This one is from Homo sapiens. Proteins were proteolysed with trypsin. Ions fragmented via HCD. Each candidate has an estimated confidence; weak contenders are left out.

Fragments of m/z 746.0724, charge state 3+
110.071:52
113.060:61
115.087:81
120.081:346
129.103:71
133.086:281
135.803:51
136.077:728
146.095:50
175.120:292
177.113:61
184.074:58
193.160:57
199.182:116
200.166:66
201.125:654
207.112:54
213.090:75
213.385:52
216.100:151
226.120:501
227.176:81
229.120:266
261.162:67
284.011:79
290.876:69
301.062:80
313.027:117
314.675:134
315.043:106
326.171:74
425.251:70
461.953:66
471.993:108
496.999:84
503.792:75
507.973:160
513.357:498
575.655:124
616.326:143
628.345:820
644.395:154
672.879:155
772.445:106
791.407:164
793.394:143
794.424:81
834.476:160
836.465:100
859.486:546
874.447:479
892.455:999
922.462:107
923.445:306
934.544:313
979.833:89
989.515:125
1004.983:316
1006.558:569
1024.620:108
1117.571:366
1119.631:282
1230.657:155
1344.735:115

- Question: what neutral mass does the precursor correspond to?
  Mass (neutral) 2235.195 Da, computed as (m/z − 1.00728) × 3.

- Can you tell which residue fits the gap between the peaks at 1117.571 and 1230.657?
  The two peaks differ by 113.086; this matches leucine or isoleucine (L/I), residue mass 113.084.

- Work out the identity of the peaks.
  513.357: y4, 644.395: y5 +M, 772.445: y6 +Q, 859.486: y7 +S, 1006.558: y8 +F, 1119.631: y9 +L, 1344.735: y11 +PQ, 672.879: y11(2+), 794.424: y14(2+) +GSV, 213.090: b2 +(pyro)-QT, 326.171: b3 +L, 793.394: b8, 892.455: b9 +V, 989.515: b10 +P, 1117.571: b11 +Q, 1230.657: b12 +L, 129.103: y1-H2O, 874.447: b9-H2O, 216.100: int SQ, 226.120: int PQ, 261.162: int LF, 110.071: Imm-H, 120.081: Imm-F

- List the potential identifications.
  #1 (pyro)-QTLVSHGSVPQLFSQMPIRK 0.99